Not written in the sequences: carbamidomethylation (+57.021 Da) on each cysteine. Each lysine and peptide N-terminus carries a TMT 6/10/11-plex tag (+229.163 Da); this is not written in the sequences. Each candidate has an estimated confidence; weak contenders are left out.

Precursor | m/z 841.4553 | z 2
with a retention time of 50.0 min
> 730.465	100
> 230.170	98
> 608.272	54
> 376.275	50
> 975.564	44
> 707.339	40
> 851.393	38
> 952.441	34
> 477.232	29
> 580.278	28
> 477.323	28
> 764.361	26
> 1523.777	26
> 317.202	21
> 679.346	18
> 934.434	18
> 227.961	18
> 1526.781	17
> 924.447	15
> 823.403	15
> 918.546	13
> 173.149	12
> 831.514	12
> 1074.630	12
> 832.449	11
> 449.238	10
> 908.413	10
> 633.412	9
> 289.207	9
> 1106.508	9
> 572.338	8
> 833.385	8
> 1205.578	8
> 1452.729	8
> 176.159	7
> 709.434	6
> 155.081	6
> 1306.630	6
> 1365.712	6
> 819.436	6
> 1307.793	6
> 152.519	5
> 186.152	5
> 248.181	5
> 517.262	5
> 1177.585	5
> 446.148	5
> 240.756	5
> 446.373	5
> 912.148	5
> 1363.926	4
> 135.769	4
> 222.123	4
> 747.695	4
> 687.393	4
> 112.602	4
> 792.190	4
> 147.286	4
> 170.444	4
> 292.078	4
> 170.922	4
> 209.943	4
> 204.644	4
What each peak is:
mz,ion
376.275,y1 +K
477.323,y2 +T
633.412,y4 +GV
730.465,y5 +P
831.514,y6 +T
918.546,y7 +S
975.564,y8 +G
1074.630,y9 +V
1365.712,y11 +CM
317.202,b1 +S
477.232,b2 +C
608.272,b3 +M
707.339,b4 +V
764.361,b5 +G
851.393,b6 +S
952.441,b7 +T
1106.508,b9 +PG
1205.578,b10 +V
1306.630,b11 +T
833.385,b6-H2O
934.434,b7-H2O
289.207,a1
449.238,a2
580.278,a3
679.346,a4
823.403,a6
924.447,a7
1177.585,a10
832.449,p-H2O++
155.081,internal-PG
292.078,internal-CM
230.170,cleaved tag
Likeliest peptide: SCMVGSTPGVTK
ID confidence: 0.99
Mass error: +0.9 ppm
Intensity explained: 79%
Cleavages seen: 11 of 11
From protein: Guanine nucleotide-binding protein-like 3 homolog (Ns1, Q8MT06)
Taxon: Drosophila melanogaster
Observed mass: 1680.896 Da
Order taken from the database: none

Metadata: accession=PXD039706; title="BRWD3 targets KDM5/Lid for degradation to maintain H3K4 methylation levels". The sample comes from Drosophila melanogaster. Enzymatic digestion was performed using trypsin. Run on Orbitrap Fusion, fragmented with HCD.